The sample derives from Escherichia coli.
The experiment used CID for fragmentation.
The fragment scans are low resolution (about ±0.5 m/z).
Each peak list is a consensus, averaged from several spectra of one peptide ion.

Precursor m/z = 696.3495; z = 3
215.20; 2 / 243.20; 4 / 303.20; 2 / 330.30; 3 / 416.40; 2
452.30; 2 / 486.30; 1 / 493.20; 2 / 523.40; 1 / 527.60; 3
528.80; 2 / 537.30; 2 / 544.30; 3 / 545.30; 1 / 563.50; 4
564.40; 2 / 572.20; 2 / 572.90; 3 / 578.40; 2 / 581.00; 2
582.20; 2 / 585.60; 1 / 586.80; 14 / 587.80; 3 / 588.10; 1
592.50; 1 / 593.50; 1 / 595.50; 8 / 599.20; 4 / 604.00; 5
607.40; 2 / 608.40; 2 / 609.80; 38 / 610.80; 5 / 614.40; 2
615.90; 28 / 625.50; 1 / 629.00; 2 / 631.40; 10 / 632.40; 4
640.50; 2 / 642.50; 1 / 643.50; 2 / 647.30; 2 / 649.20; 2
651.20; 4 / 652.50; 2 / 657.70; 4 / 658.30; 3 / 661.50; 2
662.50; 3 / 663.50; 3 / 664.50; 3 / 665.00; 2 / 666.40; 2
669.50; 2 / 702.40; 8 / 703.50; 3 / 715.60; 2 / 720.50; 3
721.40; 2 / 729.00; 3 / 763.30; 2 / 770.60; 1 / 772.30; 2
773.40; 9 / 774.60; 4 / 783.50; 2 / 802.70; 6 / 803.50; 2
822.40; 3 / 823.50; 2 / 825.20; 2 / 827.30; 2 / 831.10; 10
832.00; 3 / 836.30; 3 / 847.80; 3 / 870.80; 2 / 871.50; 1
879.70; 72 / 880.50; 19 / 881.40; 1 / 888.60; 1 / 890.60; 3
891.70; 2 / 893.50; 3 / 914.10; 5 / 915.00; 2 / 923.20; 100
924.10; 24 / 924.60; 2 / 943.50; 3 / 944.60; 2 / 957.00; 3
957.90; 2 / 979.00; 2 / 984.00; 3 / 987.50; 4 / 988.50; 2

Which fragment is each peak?
544.30 y4
631.40 y5
702.40 y6
773.40 y7
943.50 y9
831.10 y16²⁺
879.70 y17²⁺
586.80 y17³⁺
923.20 y18²⁺
615.90 y18³⁺
987.50 y19²⁺
243.20 b2
330.30 b3
572.90 b11²⁺
729.00 b15²⁺
957.00 b19²⁺
609.80 y18-H2O³⁺
632.40 y5 isotope
703.50 y6 isotope
774.60 y7 isotope
944.60 y9 isotope

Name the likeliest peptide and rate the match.
LESPGGM(ox)VHGYGLAASQLQR - secure, 99%

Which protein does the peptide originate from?
Probable protease SohB (sohB, P0AG14), residues 141 to 160.